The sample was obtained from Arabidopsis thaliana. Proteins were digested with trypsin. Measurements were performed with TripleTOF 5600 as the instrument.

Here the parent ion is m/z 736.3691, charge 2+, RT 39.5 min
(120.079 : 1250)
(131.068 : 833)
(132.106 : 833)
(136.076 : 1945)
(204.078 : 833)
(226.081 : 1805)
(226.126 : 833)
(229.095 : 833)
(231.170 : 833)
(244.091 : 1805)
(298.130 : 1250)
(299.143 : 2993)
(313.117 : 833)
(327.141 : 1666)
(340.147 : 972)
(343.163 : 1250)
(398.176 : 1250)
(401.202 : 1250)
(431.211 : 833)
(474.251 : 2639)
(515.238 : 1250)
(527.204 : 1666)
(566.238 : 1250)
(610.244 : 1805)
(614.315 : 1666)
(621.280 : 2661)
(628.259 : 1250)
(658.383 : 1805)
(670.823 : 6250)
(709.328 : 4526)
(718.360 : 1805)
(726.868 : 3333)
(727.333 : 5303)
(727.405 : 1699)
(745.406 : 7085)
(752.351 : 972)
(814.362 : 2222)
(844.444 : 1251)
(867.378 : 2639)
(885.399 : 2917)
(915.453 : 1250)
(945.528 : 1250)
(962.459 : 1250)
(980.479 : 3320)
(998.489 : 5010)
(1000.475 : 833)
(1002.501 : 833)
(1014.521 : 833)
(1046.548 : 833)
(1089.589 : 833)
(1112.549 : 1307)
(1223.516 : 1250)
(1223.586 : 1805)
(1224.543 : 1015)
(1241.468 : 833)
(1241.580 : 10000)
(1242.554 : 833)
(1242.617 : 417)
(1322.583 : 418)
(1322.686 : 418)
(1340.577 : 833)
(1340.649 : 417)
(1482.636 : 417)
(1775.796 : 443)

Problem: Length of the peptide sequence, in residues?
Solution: Its length is 13 residues.

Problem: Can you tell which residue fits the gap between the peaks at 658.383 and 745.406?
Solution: The difference is 87.023, which corresponds to serine (S), residue mass 87.032.

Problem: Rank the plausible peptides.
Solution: YYAETVSALNEVL (prob. 99%)

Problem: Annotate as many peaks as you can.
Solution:
136.076: immonium Y
226.081: int NE-H2O
231.170: y2+
244.091: int NE
299.143: a2+
343.163: int NEV
398.176: b3+
401.202: int AETV
474.251: y4+
527.204: b4+
610.244: b5-H2O+
628.259: b5+
658.383: y6+
709.328: b6-H2O+
727.333: b6+
727.405: y7-H2O+
745.406: y7+
814.362: b7+
867.378: b8-H2O+
885.399: b8+
945.528: y9+
980.479: b9-H2O+
998.489: b9+
1224.543: b11-NH3+
1241.580: b11+
1340.649: b12+

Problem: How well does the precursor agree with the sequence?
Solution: The error is -0.4 ppm relative to the theoretical m/z of 736.3694.

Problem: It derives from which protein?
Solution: Oxygen-evolving enhancer protein 3-1, chloroplastic (PSBQ1, Q9XFT3), residues 208 to 220 (not unique: other genes encoding it, 3).

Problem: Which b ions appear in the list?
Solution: b3, b4, b5, b6, b7, b8, b9, b11 and b12.

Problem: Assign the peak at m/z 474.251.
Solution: The m/z 474.251 peak is y4+, meaning the last 4 residues (NEVL), charge 1+.